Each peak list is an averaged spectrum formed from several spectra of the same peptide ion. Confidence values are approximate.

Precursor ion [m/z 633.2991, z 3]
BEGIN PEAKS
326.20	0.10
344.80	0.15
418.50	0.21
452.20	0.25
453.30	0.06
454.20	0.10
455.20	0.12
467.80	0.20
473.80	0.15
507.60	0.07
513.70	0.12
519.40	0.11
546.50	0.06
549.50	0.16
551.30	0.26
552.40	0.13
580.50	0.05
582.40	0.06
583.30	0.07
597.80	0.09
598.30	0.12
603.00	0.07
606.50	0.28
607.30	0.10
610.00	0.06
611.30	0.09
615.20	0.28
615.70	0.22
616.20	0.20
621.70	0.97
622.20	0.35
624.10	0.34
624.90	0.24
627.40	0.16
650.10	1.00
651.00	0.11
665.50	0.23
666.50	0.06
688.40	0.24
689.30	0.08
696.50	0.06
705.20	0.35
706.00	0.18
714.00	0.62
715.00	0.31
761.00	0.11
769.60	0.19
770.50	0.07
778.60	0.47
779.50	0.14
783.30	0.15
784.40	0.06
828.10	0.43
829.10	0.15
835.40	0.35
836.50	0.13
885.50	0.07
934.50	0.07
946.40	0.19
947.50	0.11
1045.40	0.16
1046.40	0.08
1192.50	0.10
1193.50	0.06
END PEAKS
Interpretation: QDVEQSNYVFHVYNR
Certainty: 0.99
Formula: C84H120N24O27
Monoisotopic mass: 1896.8755 Da
Intensity explained: 55%
Backbone bonds with an ion: 12 of 14
Protein: Synaptobrevin homolog ykt6 (ykt6, O60073)
Residues: 57-71
Protein's organism: Schizosaccharomyces pombe
Order not fixed by the main ion series: Y13-R15
Assigned peaks: 326.20 [b3-NH3] | 344.80 [y5²⁺] | 418.50 [y6²⁺] | 452.20 [y3] | 453.30 [y3+i] | 454.20 [b4-H2O] | 455.20 [b4-NH3] | 467.80 [y7²⁺] | 473.80 [b8-H2O²⁺] | 519.40 [y12³⁺] | 549.50 [y8²⁺] | 551.30 [y4] | 583.30 [b5-NH3] | 606.50 [y9²⁺] | 627.40 [precursor-H2O³⁺] | 650.10 [y10²⁺] | 665.50 [b11-H2O²⁺] | 688.40 [y5] | 689.30 [y5+i] | 714.00 [y11²⁺] | 778.60 [y12²⁺] | 783.30 [b7-H2O] | 784.40 [b7-H2O+i] | 828.10 [y13²⁺] | 835.40 [y6] | 836.50 [y6+i] | 885.50 [y14²⁺] | 934.50 [y7] | 946.40 [b8-H2O] | 947.50 [b8-H2O+i] | 1192.50 [b10-H2O] | 1193.50 [b10-H2O+i]

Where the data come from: The sample was sourced from Schizosaccharomyces pombe. How were the ions fragmented? By CID. MS2 resolution: low (0.5 m/z tolerance).